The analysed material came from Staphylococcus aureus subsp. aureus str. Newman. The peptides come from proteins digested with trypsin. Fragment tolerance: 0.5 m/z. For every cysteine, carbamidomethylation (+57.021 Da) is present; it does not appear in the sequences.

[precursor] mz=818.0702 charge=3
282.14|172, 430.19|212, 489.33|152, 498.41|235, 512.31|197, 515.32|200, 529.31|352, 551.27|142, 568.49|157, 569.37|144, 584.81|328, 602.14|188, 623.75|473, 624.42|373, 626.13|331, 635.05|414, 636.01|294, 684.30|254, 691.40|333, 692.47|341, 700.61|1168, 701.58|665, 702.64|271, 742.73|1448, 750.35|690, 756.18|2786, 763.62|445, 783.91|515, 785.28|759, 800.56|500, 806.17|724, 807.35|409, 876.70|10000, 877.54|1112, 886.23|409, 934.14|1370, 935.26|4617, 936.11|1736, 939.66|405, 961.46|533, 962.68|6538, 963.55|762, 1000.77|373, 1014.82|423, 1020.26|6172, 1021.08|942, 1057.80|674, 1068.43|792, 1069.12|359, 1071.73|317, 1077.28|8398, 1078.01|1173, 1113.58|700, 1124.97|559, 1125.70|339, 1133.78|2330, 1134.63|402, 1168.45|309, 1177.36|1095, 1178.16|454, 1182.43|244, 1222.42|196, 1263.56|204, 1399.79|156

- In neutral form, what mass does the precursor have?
  2451.189 Da, which is the difference m/z − 1.00728 multiplied by 3.

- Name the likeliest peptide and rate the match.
  VSLNDGDPFTIALFGVDSDADRK
ID confidence: confident, 99%

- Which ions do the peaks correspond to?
  691.40 [y6] | 876.70 [y16 2+] | 934.14 [y17 2+] | 1020.26 [y19 2+] | 1077.28 [y20 2+] | 1133.78 [y21 2+] | 756.18 [y21 3+] | 1177.36 [y22 2+] | 529.31 [b5] | 962.68 [y9 or y18 2+]

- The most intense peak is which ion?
  The identity of the m/z 876.70 peak is y16 2+: the last 16 residues (PFTIALFGVDSDADRK), charge 2+.

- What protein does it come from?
  Cell envelope-related transcriptional attenuator (NWMN_2211, A0A0H3KIE3), residues 61 to 83.